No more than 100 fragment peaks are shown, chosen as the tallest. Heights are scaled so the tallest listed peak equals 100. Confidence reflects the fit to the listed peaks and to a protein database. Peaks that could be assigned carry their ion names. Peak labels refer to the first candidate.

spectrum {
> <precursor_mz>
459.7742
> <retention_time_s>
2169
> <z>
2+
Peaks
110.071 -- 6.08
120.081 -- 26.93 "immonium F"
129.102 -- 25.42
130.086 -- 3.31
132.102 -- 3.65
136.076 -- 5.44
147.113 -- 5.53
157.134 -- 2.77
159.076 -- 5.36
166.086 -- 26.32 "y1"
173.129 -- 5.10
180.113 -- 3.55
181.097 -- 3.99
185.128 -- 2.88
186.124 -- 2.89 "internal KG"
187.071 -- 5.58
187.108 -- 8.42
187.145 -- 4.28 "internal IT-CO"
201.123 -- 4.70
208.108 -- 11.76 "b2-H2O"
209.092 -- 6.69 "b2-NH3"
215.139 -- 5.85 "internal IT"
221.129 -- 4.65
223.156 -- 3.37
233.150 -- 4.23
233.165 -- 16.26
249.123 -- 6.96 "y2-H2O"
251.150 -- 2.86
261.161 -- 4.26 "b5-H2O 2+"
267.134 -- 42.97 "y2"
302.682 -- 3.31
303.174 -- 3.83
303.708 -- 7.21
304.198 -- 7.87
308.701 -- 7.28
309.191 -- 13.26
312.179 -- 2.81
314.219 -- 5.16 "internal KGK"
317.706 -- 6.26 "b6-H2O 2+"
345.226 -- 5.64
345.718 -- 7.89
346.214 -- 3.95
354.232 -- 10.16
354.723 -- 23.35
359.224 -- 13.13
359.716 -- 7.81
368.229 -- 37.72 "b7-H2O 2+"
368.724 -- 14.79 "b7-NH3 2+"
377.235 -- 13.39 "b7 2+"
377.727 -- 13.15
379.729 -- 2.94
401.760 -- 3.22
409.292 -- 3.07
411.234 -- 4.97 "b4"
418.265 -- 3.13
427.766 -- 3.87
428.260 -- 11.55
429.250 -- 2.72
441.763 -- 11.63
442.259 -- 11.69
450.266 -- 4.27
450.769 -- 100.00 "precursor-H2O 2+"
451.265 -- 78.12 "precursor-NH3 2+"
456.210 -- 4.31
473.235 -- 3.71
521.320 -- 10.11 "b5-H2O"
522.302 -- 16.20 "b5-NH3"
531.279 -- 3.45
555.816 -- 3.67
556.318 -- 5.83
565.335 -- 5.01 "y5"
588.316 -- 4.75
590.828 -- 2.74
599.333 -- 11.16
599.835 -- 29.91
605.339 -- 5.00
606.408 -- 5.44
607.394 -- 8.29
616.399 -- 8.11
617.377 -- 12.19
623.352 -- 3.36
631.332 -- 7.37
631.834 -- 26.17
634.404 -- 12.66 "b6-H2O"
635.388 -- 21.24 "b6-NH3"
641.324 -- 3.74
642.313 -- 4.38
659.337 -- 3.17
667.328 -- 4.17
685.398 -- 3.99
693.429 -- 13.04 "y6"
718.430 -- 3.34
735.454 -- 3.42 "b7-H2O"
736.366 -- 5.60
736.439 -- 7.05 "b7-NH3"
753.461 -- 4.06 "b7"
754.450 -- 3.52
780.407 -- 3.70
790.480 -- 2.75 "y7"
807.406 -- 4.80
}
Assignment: QPKGKITF
Confidence: high
Next best: none
Modified residues: none | Molecular formula: C43H71N11O11 | Theoretical neutral mass: 917.5335 Da | Error: +0.4 ppm | Share of listed intensity explained: 50% | Bond coverage: 6 of 7 | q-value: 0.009 | Observed mass: 917.534 Da | Residues the ladder does not order: K5-I6

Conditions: The sample was prepared from Homo sapiens. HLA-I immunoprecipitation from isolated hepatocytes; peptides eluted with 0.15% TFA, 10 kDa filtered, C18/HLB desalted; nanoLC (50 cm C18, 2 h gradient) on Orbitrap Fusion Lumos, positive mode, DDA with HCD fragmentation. Protease digestion: not performed. Fragmentation: HCD; instrument: Orbitrap Fusion Lumos.